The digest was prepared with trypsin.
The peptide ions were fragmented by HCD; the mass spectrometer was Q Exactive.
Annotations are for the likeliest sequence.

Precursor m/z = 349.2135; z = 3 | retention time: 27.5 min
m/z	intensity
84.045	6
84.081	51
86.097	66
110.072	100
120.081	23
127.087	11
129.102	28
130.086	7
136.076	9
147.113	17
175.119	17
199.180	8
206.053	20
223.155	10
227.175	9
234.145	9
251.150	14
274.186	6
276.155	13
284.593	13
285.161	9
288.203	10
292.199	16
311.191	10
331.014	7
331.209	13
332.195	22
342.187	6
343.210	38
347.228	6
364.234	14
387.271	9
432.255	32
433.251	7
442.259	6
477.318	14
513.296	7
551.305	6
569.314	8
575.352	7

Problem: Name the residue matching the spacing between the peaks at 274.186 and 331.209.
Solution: Observed difference: 57.023. Matching residue: glycine (G). Residue mass: 57.021.

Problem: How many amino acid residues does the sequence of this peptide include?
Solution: It contains 9 residues.

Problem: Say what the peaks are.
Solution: y1 +R at 175.119 | y2 +V at 274.186 | y3 +G at 331.209 | y4 +T at 432.255 | y5 +H at 569.314 | y5²⁺ at 285.161 | b2 +HL at 251.150 | b3 +L at 364.234 | b4 +I at 477.318 | y5-H2O at 551.305 | y5-H2O²⁺ at 276.155 | a2 at 223.155 | precursor-H2O³⁺ at 343.210 | internal LL-CO at 199.180 | internal LL at 227.175 | immonium L/I at 86.097 | immonium H at 110.072

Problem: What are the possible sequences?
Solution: HLLIHTGVR
Reliability: 99%
Other possibilities: n/a

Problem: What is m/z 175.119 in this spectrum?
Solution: It is y1 at m/z 175.119: the last residue (R), charge 1+.